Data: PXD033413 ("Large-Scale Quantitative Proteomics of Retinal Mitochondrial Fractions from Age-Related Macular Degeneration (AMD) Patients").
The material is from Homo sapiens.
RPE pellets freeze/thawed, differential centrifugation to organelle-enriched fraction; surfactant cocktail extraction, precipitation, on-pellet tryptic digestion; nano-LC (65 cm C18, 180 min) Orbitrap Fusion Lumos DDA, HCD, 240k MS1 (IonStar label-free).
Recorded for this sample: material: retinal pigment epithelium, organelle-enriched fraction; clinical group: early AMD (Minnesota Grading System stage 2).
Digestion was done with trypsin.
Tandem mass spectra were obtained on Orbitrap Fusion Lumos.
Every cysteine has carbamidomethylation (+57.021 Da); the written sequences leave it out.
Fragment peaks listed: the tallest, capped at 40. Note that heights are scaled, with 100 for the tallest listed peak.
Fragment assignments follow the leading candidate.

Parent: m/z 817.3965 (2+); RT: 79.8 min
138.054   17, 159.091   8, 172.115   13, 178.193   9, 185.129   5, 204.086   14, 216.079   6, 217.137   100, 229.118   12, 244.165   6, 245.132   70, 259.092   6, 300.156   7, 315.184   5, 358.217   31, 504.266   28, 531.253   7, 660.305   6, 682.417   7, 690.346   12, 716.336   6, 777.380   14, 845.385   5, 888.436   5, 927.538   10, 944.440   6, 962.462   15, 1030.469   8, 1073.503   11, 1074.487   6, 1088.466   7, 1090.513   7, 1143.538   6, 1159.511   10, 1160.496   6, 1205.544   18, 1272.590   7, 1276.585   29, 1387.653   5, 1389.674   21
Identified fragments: imm. W 159.09, internal-LA 185.13, a2 217.14, y2-H2O 229.12, b2 245.13, internal-EE 259.09, internal-LAD 300.16, internal-WK 315.18, b3 358.22, y4 504.27, internal-SWKE 531.25, y5 690.35, y6 777.38, b9 944.44, y8 962.46, y9-NH3 1073.50, y9 1090.51, y10 1205.54, y11 1276.59, b12 1387.65, y12 1389.67
Putative IDs:
1. MLLADQGQSWKEEV (99%)
Molecular formula: C71H112N18O24S | Share of listed intensity explained: 73% | Backbone bonds with an ion: 9 of 13 | Organism: Homo sapiens | Precursor neutral mass: 1632.778 Da | Order not shown by the fragments: M1-L2, G7-Q8, K11-E12, E13-V14